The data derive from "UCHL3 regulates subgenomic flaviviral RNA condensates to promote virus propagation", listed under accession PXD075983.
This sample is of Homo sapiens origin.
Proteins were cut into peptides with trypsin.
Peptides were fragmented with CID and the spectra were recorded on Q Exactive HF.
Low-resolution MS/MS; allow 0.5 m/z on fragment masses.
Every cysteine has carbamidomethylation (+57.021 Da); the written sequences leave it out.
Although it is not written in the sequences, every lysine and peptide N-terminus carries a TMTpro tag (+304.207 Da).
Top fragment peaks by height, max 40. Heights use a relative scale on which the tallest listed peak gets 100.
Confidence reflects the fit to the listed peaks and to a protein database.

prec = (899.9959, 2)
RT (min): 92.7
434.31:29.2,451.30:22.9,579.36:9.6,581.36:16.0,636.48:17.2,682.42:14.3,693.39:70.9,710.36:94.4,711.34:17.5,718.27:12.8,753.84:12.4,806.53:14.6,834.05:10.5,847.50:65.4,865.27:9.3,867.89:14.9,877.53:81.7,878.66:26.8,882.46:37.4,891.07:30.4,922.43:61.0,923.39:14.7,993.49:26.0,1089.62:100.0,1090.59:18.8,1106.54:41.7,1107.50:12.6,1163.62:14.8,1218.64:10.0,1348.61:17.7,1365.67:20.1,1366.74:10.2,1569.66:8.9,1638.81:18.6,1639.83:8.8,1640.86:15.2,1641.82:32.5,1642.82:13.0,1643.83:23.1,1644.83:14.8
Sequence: EFEPDAIGGGAK
Confidence: 99%
Molecular formula: C68[13C]14H129N15[15N]4O25
Share of listed intensity explained: 73%
Bond coverage: 9 of 11
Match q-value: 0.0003
From protein: Sec1 family domain-containing protein 2 (SCFD2, Q8WU76)
Organism: Homo sapiens
Precursor neutral mass: 1797.977 Da
Matched peaks:
ion	m/z
b1 or y1-17	434.31
y1	451.30
y3	579.36
b2	581.36
y4	636.48
a3	682.42
y5	693.39
b3	710.36
b3 isotope	711.34
y6	806.53
y7	877.53
y7 isotope	878.66
p-18(2+)	891.07
b5	922.43
b5 isotope	923.39
b6	993.49
y9	1089.62
y9 isotope	1090.59
b7	1106.54
b7 isotope	1107.50
b8	1163.62
y10	1218.64
b11	1348.61
y11	1365.67
y11 isotope	1366.74